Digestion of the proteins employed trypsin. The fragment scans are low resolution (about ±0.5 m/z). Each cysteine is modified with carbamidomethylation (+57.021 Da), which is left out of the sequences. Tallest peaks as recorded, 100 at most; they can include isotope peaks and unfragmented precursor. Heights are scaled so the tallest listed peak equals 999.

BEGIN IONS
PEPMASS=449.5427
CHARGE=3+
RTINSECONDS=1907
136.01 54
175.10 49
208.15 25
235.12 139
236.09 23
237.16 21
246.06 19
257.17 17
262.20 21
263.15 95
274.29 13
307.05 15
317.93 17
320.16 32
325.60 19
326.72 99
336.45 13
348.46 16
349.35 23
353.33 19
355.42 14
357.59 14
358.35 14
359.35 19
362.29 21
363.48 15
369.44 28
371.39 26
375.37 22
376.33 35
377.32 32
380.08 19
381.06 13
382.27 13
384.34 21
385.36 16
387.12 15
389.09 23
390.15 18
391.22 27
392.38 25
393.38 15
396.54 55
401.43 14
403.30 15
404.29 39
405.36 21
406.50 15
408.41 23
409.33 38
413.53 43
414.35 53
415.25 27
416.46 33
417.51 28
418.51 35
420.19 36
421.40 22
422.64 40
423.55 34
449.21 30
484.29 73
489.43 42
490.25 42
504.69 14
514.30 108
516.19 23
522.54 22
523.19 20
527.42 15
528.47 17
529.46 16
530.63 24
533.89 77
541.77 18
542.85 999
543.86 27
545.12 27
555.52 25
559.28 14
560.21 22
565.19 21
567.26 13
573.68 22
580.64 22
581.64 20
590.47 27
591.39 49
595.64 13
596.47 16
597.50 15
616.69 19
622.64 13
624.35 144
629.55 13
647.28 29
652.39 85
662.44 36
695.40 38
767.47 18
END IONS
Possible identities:
  VYGPYDPAN[Deamidated]GHR 0.95
PTMs: deamidation on N9; Formula: C60H83N17O19; Theoretical neutral mass: 1345.6051 Da; Error: +0.9 ppm; Intensity explained: 46%; Bond coverage: 6 of 11; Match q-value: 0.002; Residues the ladder does not order: P4-D6, P7-A8, N9-H11
Peak labels: 542.85 is y10(2+), 624.35 is y11(2+), 235.12 is a2, 514.30 is y9(2+), 326.72 is y6(2+), 263.15 is b2, 652.39 is y6, 484.29 is y4, 175.10 is y1, 695.40 is b6, 320.16 is b3